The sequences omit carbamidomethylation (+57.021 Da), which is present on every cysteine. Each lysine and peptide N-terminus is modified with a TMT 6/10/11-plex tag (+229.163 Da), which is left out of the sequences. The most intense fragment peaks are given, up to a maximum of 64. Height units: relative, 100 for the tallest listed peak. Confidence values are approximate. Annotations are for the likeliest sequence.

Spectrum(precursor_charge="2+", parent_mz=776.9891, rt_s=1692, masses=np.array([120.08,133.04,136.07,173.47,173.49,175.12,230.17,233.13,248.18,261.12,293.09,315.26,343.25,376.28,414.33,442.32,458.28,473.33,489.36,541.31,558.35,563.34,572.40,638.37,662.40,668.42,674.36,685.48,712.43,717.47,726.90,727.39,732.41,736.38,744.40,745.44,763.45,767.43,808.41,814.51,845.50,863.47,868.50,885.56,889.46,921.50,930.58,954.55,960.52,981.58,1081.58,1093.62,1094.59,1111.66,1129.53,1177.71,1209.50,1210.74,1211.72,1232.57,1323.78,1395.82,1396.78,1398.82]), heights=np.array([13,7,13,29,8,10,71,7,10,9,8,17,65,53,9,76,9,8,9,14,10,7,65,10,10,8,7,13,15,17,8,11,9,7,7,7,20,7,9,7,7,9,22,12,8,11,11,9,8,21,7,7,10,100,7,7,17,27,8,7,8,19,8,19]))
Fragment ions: 376.28 (y1 +K) | 572.40 (y3 +PV) | 685.48 (y4 +L) | 885.56 (y6 +AE) | 1111.66 (y8 +PE) | 1210.74 (y9 +V) | 343.25 (b1 +I) | 442.32 (b2 +V) | 668.42 (b4 +PE) | 868.50 (b6 +AE) | 981.58 (b7 +L) | 1177.71 (b9 +PV) | 315.26 (a1) | 414.33 (a2) | 230.17 (tag ion)
Putative IDs:
1) IVPEAELPVK (very high, 99%)
Monoisotopic mass: 1551.9642 Da | Bonds covered: 6 of 9 | Protein's organism: Chlamydomonas reinhardtii

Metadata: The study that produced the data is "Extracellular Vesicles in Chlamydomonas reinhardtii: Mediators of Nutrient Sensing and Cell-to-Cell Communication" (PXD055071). Material from Chlamydomonas reinhardtii was analysed. The study examines extracellular vesicles released by the green microalga Chlamydomonas reinhardtii at different growth stages and under nitrogen depletion. EV proteomes were compared across logarithmic growth, nitrogen depletion and plateau (stationary) stage cultures, each in triplicate. Experimental condition: material: extracellular vesicles from culture medium. For digestion, trypsin was used. Fragmentation: HCD; instrument: Orbitrap Fusion.